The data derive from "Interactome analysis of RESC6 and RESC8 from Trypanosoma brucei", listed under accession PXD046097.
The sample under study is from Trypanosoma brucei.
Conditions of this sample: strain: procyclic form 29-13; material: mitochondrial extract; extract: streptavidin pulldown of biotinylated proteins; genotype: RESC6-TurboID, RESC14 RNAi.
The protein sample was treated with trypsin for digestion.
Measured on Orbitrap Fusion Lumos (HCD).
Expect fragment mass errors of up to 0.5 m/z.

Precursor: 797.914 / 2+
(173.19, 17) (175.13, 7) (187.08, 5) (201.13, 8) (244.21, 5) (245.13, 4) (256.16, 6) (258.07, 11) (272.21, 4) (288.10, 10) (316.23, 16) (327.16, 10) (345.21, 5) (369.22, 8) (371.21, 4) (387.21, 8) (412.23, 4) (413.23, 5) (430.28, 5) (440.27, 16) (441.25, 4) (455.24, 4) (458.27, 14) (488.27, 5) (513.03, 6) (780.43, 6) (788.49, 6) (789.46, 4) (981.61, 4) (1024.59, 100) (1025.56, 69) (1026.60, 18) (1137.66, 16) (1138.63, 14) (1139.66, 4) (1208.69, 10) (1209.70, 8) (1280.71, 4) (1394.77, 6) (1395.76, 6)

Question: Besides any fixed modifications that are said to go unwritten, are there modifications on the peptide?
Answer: None to report.

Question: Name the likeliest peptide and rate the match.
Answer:
#1 SLDAALPFYELAER | 0.99

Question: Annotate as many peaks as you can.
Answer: 175.13 (y1) | 488.27 (y4) | 780.43 (y6) | 1024.59 (y8) | 513.03 (y8^2) | 1137.66 (y9) | 1208.69 (y10) | 1394.77 (y12) | 201.13 (b2) | 316.23 (b3) | 387.21 (b4) | 458.27 (b5) | 455.24 (y7-H2O^2) | 369.22 (b4-H2O) | 440.27 (b5-H2O) | 173.19 (a2) | 288.10 (a3) | 430.28 (a5) | 1025.56 (y8 iso1) | 1138.63 (y9 iso1) | 1209.70 (y10 iso1)

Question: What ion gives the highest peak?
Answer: The annotation at m/z 1024.59 is y8, which stands for the last 8 residues (PFYELAER), charge 1+.

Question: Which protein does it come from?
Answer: MRP protein, putative (Tb11.01.3600, Q383A7), residues 244 to 257.

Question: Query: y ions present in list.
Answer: y1, y4, y6, y8, y9, y10 and y12.

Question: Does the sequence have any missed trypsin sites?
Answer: No.